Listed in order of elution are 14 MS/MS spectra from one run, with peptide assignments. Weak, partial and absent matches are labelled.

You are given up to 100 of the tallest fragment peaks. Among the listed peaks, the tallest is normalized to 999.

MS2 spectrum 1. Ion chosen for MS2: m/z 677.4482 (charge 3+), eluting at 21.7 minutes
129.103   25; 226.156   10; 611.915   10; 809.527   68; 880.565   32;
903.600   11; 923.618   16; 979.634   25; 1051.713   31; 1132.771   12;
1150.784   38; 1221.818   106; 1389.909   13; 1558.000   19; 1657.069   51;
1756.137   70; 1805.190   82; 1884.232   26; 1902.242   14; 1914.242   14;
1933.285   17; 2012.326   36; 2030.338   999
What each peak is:
m/z 809.527: y8
m/z 880.565: y9
m/z 979.634: y10
m/z 1805.190: y18
m/z 1933.285: y19
m/z 226.156: b2
m/z 923.618: b9
m/z 1051.713: b10
m/z 1150.784: b11
m/z 1221.818: b12
m/z 1389.909: b14
m/z 1558.000: b16
m/z 1657.069: b17
m/z 1756.137: b18
m/z 1884.232: b19
m/z 129.103: y1-H2O
m/z 1132.771: b11-H2O
m/z 2030.338: parent
Candidate: PKGKKAKGKKVAPAPAVVKK
Confidence: 99%

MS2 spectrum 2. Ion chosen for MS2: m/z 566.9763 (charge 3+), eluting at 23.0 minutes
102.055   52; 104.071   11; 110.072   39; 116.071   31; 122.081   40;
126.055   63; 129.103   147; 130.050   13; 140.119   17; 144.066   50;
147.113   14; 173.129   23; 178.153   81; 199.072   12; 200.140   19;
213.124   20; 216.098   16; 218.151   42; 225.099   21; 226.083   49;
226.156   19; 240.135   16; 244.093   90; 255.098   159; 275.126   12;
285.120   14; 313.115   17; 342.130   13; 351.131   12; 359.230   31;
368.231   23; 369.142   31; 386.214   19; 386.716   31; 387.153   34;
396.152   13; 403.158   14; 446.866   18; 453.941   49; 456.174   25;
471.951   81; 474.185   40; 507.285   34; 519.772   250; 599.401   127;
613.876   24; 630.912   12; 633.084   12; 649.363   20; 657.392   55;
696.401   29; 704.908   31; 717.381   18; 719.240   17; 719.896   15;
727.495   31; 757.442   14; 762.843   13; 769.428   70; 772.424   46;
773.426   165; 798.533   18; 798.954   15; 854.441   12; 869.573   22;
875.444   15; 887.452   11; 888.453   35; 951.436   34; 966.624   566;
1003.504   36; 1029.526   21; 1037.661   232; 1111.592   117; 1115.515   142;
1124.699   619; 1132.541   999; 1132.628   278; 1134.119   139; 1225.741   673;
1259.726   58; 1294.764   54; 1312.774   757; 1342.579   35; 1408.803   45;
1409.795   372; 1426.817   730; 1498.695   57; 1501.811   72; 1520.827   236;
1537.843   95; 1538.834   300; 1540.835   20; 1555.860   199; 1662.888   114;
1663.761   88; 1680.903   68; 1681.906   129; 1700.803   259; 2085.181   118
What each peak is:
m/z 147.113: y1
m/z 218.151: y2
m/z 599.401: y5
m/z 727.495: y6
m/z 798.533: y7
m/z 869.573: y8
m/z 966.624: y9
m/z 1037.661: y10
m/z 1124.699: y11
m/z 1225.741: y12
m/z 1312.774: y13
m/z 1426.817: y14
m/z 1555.860: y15
m/z 144.066: b1
m/z 387.153: b3
m/z 474.185: b4
m/z 129.103: y1-H2O
m/z 200.140: y2-H2O
m/z 1294.764: y13-H2O
m/z 1408.803: y14-H2O
m/z 1409.795: y14-NH3
m/z 704.908: y14-H2O²⁺
m/z 1537.843: y15-H2O
m/z 1538.834: y15-NH3
m/z 769.428: y15-H2O²⁺
m/z 255.098: b2-H2O
m/z 369.142: b3-H2O
m/z 456.174: b4-H2O
m/z 116.071: a1
m/z 216.098: int(EN-CO)
m/z 226.083: int(EN-H2O)
m/z 226.156: int(KP)
m/z 240.135: int(APA)
m/z 244.093: int(EN)
m/z 368.231: int(PAAK)
m/z 102.055: imm E
Candidate: (ac)-TENSTSAPAAKPKRAK
Confidence: 99%

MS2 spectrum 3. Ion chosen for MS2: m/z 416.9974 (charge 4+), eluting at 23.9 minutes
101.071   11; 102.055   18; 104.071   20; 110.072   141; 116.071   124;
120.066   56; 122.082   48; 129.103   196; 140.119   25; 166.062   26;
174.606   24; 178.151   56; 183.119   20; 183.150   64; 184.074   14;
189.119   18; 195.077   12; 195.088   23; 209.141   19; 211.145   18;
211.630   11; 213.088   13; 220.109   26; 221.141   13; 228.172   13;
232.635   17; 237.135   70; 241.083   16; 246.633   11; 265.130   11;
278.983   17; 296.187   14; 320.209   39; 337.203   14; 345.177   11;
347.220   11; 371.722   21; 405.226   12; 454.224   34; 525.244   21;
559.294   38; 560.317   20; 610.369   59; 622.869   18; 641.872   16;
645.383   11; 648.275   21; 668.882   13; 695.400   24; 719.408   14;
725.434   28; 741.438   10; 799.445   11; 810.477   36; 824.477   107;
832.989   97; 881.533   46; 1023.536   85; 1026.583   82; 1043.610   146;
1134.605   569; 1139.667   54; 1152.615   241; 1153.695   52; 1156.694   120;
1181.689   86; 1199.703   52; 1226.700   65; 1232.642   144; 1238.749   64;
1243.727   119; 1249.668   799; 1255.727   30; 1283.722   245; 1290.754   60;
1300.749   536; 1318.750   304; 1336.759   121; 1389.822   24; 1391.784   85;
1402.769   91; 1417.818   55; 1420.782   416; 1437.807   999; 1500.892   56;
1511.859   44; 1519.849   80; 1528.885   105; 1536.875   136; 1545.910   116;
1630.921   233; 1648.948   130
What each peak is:
m/z 120.066: y1
m/z 560.317: y5
m/z 1043.610: y10
m/z 1156.694: y11
m/z 1243.727: y12
m/z 1300.749: y13
m/z 1437.807: y14
m/z 719.408: y14²⁺
m/z 1536.875: y15
m/z 228.172: b2
m/z 183.119: b3²⁺
m/z 211.630: b4²⁺
m/z 1545.910: b15
m/z 102.055: y1-H2O
m/z 799.445: y8-NH3
m/z 1026.583: y10-NH3
m/z 1139.667: y11-NH3
m/z 1226.700: y12-NH3
m/z 1283.722: y13-NH3
m/z 641.872: y13-H2O²⁺
m/z 1420.782: y14-NH3
m/z 1519.849: y15-NH3
m/z 211.145: b2-NH3
m/z 347.220: b3-H2O
m/z 174.606: b3-NH3²⁺
m/z 405.226: b4-NH3
m/z 246.633: b5-NH3²⁺
m/z 1528.885: b15-NH3
m/z 832.989: parent²⁺
m/z 195.088: int(HG)
m/z 209.141: int(VH-CO)
m/z 237.135: int(VH)
m/z 101.071: imm Q
m/z 110.072: imm H
Candidate: KVHGSLARAGKVRGQT
Confidence: 98%

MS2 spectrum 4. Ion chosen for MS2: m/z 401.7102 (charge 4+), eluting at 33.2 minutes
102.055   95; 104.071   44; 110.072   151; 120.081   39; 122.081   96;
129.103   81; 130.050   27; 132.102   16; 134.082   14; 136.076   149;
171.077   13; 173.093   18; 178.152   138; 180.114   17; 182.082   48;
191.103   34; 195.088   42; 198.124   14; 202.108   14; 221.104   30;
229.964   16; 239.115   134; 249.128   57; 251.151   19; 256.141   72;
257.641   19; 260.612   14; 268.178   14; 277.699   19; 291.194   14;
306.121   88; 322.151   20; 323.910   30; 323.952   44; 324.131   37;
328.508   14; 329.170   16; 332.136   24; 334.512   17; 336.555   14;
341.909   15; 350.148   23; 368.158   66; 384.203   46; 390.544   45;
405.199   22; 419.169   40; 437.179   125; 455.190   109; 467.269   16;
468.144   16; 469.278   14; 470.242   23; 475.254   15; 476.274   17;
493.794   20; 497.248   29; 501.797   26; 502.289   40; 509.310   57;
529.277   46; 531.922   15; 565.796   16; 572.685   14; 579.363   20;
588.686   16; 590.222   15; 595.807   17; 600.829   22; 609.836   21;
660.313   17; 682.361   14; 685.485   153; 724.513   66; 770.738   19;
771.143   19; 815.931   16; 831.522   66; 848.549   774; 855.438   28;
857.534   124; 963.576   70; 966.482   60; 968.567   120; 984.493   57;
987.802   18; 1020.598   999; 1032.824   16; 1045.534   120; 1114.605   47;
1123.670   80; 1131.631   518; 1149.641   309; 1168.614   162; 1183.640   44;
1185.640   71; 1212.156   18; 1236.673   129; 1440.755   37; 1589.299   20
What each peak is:
m/z 182.082: y1
m/z 579.363: y4
m/z 848.549: y6
m/z 963.576: y7
m/z 1020.598: y8
m/z 1149.641: y9
m/z 1236.673: y10
m/z 239.115: b2
m/z 368.158: b3
m/z 455.190: b4
m/z 831.522: y6-NH3
m/z 501.797: y8-H2O²⁺
m/z 502.289: y8-NH3²⁺
m/z 1131.631: y9-H2O
m/z 609.836: y10-H2O²⁺
m/z 221.104: b2-H2O
m/z 350.148: b3-H2O
m/z 437.179: b4-H2O
m/z 102.055: imm E
m/z 110.072: imm H
m/z 136.076: imm Y
Candidate: HTESEGDLRRKLY
Confidence: 98%

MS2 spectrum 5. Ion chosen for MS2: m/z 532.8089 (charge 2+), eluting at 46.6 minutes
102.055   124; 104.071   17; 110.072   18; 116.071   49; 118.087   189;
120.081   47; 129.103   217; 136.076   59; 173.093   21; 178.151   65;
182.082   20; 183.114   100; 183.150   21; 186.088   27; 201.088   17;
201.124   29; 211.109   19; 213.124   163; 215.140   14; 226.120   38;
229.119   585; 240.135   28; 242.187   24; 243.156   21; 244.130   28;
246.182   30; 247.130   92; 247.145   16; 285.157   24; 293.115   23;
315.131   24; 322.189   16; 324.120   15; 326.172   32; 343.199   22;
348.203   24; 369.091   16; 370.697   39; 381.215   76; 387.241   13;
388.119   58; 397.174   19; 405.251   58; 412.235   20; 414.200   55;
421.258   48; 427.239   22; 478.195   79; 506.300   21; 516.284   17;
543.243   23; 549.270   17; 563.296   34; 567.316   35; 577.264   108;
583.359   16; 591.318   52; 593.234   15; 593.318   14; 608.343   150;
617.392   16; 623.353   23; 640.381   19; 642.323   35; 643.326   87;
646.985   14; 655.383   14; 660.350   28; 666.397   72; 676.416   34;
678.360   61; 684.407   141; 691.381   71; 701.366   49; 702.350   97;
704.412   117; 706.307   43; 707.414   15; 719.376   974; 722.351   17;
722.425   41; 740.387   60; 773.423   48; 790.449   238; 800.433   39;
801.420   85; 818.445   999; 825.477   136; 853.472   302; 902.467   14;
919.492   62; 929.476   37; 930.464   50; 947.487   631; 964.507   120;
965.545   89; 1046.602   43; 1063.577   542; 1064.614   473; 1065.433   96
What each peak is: no assignments
Candidate: no confident match
Several fragments fit a peptide of similar m/z: KIYEGQVEV (2+, m/z 532.78): y1 118.087, b2 242.187, y2 247.130, b3 405.251, b5 591.318, b6 719.376, b7 818.445, b8 947.487

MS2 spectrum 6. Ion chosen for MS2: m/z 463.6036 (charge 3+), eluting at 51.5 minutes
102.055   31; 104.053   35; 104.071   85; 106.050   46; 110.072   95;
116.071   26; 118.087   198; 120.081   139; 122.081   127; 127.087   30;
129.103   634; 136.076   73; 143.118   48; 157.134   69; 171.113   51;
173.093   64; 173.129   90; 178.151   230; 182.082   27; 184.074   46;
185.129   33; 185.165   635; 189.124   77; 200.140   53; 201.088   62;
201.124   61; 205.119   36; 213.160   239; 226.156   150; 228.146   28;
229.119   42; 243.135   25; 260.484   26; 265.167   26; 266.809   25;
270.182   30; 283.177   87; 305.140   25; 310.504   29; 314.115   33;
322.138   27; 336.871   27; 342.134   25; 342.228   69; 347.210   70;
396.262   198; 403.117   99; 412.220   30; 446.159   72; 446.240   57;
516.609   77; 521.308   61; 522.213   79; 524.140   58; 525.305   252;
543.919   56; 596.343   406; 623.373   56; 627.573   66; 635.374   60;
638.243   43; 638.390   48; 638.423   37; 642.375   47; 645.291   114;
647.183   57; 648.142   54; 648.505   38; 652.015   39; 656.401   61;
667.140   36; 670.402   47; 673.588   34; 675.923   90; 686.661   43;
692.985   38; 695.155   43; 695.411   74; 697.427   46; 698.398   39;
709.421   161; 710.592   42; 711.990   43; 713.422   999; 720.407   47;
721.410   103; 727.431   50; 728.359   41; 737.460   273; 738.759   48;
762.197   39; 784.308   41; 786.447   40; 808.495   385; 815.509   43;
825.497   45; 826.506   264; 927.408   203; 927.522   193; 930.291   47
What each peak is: no assignments
Candidate: none found

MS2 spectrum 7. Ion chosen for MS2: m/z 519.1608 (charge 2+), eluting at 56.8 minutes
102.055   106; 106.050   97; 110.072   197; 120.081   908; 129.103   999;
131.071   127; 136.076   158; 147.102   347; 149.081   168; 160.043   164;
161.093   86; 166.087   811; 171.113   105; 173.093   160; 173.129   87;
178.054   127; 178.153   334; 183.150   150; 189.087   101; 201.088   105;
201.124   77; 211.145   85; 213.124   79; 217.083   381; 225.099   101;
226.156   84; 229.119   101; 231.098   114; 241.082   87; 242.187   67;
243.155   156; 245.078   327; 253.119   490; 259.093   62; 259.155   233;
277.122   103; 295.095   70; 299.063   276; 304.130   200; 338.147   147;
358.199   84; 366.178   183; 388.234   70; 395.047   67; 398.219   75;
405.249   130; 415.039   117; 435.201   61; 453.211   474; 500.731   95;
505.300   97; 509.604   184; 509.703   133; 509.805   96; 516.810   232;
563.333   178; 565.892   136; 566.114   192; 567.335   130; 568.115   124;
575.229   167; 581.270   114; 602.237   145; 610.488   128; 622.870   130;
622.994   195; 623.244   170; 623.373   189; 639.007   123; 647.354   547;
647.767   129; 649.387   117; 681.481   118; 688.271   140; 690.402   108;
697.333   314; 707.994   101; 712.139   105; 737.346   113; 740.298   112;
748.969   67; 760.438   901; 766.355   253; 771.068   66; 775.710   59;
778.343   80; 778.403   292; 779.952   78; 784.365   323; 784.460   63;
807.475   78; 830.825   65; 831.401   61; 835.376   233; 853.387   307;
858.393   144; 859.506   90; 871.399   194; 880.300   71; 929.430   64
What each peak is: no assignments
Candidate: none found

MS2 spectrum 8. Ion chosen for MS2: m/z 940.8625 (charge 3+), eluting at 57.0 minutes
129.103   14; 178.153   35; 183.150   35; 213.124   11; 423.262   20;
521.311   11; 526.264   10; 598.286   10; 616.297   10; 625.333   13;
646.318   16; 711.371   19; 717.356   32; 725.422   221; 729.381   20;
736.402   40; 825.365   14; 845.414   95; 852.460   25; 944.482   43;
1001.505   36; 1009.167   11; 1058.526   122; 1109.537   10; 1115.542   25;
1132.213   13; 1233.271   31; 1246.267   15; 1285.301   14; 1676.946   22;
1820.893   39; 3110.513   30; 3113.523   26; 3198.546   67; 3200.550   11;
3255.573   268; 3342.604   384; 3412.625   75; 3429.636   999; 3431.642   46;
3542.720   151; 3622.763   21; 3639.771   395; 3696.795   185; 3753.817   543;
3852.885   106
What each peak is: no assignments
Candidate: no peptide assigned

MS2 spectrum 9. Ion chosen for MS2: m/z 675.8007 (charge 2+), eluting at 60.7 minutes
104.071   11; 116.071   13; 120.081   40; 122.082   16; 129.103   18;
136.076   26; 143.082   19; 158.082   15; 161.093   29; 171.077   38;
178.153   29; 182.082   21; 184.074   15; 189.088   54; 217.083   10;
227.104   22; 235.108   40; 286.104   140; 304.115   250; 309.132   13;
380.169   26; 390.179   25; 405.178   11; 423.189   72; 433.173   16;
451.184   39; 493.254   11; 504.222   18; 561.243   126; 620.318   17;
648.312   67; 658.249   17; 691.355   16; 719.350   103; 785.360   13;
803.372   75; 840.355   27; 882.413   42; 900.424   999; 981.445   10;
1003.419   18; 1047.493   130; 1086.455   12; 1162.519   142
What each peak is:
m/z 182.082: y1
m/z 390.179: y3
m/z 504.222: y5
m/z 561.243: y6
m/z 803.372: y8
m/z 900.424: y9
m/z 1047.493: y10
m/z 1162.519: y11
m/z 189.088: b2
m/z 304.115: b3
m/z 451.184: b4
m/z 235.108: y2-H2O
m/z 785.360: y8-H2O
m/z 882.413: y9-H2O
m/z 171.077: b2-H2O
m/z 286.104: b3-H2O
m/z 433.173: b4-H2O
m/z 161.093: a2
m/z 423.189: a4
m/z 217.083: int(TD)
m/z 227.104: int(PE)
m/z 309.132: int(GGGH)
m/z 120.081: imm F
m/z 136.076: imm Y
Candidate: STDFPELGGGHAY
Confidence: 99%

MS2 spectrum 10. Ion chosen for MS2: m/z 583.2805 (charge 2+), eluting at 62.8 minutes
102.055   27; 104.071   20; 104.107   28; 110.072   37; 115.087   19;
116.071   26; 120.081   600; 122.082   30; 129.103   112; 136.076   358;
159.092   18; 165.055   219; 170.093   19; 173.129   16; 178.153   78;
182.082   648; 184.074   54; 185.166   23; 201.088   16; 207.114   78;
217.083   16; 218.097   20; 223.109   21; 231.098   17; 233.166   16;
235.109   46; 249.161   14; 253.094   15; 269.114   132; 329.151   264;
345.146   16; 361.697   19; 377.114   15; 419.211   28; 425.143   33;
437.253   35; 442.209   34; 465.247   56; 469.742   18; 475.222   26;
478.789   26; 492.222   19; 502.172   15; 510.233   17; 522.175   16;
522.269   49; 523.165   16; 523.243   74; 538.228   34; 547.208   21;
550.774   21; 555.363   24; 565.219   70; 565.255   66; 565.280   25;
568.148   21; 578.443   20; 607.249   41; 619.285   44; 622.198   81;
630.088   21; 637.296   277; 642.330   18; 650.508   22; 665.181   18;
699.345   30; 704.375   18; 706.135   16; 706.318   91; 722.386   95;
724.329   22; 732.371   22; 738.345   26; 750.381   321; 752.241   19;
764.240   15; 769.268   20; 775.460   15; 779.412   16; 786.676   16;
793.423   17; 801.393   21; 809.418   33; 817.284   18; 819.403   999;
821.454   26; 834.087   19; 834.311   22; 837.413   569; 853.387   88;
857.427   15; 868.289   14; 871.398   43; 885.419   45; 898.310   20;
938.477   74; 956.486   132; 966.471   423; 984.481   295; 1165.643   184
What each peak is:
m/z 182.082: y1
m/z 329.151: y2
m/z 465.247: b4
m/z 522.269: b5
m/z 637.296: b6
m/z 750.381: b7
m/z 837.413: b8
m/z 419.211: b8²⁺
m/z 984.481: b9
m/z 619.285: b6-H2O
m/z 732.371: b7-H2O
m/z 819.403: b8-H2O
m/z 966.471: b9-H2O
m/z 185.166: a2
m/z 437.253: a4
m/z 722.386: a7
m/z 809.418: a8
m/z 956.486: a9
m/z 207.114: int(SF-CO)
m/z 235.109: int(SF)
m/z 253.094: int(DH)
m/z 425.143: int(DHGD)
m/z 110.072: imm H
m/z 120.081: imm F
m/z 136.076: imm Y
Candidate: LVDHGDISFY
Confidence: 95%

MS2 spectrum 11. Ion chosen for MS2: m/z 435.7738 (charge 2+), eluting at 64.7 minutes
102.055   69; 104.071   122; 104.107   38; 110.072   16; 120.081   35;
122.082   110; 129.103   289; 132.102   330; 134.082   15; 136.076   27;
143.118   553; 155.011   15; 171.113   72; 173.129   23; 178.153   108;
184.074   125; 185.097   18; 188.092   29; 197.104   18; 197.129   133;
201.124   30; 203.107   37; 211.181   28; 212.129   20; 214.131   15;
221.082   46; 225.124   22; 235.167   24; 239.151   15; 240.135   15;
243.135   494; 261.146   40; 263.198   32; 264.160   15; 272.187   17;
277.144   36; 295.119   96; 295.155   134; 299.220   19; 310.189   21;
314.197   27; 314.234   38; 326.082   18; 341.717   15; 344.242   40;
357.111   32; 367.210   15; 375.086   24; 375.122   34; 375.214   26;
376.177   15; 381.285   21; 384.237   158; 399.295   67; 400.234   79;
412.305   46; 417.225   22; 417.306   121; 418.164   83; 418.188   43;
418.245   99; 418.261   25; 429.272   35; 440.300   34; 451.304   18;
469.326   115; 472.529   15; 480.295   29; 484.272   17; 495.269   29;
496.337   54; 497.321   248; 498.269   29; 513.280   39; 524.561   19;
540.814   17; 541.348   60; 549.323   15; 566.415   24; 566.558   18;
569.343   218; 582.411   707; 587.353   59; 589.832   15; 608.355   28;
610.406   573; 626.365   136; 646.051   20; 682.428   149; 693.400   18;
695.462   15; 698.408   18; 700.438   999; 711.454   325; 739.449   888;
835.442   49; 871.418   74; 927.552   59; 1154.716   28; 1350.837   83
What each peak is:
m/z 132.102: y1
m/z 261.146: y2
m/z 700.438: y6
m/z 171.113: b2
m/z 384.237: b4
m/z 497.321: b5
m/z 610.406: b6
m/z 739.449: b7
m/z 243.135: y2-H2O
m/z 682.428: y6-H2O
m/z 341.717: y6-H2O²⁺
m/z 367.210: b4-NH3
m/z 480.295: b5-NH3
m/z 143.118: a2
m/z 469.326: a5
m/z 582.411: a6
m/z 711.454: a7
m/z 214.131: int(GR)
m/z 440.300: int(LGRL)
m/z 102.055: imm E
Candidate: GLGRLIEL
Confidence: 60%
Runners-up: GLLRGIEI, probability 25%

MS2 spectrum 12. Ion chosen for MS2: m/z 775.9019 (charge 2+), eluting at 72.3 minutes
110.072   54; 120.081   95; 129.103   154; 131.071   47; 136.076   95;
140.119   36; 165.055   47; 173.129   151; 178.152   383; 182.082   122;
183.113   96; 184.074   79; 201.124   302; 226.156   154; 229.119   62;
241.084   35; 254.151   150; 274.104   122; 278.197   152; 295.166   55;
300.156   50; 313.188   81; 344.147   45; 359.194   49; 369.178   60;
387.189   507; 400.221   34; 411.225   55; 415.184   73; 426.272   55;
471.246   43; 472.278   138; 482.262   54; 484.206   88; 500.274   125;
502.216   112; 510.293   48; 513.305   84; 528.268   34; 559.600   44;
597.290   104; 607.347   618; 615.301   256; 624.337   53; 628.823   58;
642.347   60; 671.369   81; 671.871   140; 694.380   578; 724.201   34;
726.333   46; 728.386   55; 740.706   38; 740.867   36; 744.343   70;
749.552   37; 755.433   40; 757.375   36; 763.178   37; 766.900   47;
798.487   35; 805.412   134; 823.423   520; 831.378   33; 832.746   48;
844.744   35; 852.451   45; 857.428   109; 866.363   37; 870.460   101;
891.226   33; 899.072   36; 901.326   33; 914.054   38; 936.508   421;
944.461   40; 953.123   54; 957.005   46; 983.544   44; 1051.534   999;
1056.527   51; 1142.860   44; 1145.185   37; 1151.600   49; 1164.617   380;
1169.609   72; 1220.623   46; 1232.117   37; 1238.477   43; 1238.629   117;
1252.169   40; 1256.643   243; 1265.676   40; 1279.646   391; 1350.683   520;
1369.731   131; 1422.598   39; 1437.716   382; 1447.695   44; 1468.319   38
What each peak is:
m/z 182.082: y1
m/z 295.166: y2
m/z 510.293: y4
m/z 607.347: y5
m/z 694.380: y6
m/z 823.423: y7
m/z 936.508: y8
m/z 1051.534: y9
m/z 1164.617: y10
m/z 1279.646: y11
m/z 1350.683: y12
m/z 1437.716: y13
m/z 201.124: b2
m/z 387.189: b4
m/z 500.274: b5
m/z 615.301: b6
m/z 728.386: b7
m/z 857.428: b8
m/z 944.461: b9
m/z 1169.609: b11
m/z 1256.643: b12
m/z 628.823: b12²⁺
m/z 1369.731: b13
m/z 805.412: y7-H2O
m/z 183.113: b2-H2O
m/z 254.151: b3-H2O
m/z 369.178: b4-H2O
m/z 482.262: b5-H2O
m/z 597.290: b6-H2O
m/z 1151.600: b11-H2O
m/z 1238.629: b12-H2O
m/z 173.129: a2
m/z 359.194: a4
m/z 472.278: a5
m/z 766.900: parent-H2O²⁺
m/z 226.156: int(PK)
m/z 229.119: int(DL)
m/z 274.104: int(SAD)
m/z 300.156: int(ADL)
m/z 313.188: int(SPK)
m/z 344.147: int(DLD)
m/z 400.221: int(SPKS)
m/z 415.184: int(ADLD)
m/z 426.272: int(PKSL)
m/z 471.246: int(LDLE)
m/z 136.076: imm Y
Candidate: LSADLDLESPKSLY
Confidence: 99%

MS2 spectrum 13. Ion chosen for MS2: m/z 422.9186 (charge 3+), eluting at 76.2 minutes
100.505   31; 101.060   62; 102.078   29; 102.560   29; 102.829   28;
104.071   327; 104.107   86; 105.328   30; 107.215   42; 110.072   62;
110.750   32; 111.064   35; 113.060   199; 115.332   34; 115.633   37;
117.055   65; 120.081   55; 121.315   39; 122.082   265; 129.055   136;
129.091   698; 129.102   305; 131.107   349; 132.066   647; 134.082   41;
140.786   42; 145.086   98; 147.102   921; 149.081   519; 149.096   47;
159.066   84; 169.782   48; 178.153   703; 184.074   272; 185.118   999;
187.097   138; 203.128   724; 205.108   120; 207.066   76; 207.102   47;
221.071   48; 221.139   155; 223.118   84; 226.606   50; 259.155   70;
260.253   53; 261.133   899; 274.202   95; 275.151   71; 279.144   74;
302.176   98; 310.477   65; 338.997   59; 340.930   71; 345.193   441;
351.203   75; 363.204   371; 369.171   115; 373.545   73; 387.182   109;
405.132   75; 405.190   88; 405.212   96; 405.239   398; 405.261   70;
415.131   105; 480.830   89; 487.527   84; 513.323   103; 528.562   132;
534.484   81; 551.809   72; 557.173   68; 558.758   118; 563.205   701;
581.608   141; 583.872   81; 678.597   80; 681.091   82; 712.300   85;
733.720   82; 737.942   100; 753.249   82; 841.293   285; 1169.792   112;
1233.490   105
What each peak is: no assignments
Candidate: not identified

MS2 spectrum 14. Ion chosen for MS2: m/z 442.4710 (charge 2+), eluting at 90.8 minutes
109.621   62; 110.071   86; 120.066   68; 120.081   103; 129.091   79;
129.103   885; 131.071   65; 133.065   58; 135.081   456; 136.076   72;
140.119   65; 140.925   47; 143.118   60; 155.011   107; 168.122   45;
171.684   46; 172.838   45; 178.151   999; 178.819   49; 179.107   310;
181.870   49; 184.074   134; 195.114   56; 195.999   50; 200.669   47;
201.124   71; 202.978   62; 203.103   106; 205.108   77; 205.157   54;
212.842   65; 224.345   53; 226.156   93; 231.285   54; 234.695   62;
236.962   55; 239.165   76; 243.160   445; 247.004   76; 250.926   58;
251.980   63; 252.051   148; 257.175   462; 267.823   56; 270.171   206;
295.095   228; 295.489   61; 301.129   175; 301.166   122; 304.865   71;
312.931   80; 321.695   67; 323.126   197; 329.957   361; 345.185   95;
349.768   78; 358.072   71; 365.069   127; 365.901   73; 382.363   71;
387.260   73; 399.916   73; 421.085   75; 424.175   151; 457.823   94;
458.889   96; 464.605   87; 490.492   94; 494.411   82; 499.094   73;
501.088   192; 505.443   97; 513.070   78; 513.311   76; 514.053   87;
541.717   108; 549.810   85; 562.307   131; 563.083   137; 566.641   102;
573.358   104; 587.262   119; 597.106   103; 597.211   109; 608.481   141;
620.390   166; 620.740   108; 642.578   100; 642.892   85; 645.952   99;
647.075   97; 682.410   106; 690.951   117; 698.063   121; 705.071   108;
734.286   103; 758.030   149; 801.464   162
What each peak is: no assignments
Candidate: none found

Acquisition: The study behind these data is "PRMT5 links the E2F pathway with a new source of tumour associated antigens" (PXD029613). The specimen is from Homo sapiens. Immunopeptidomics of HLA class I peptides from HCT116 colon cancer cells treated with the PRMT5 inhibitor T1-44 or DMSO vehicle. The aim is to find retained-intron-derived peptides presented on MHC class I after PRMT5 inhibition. HLA class I complexes immunoprecipitated with W6/32 antibody, eluted with acetic acid, peptides separated on ProSwift RP-1S into two pooled fractions (even/odd), label-free, Orbitrap Fusion Lumos. Keep in mind that nobody digested this sample with a protease before measuring it. Mass spectrometer: Orbitrap Fusion Lumos.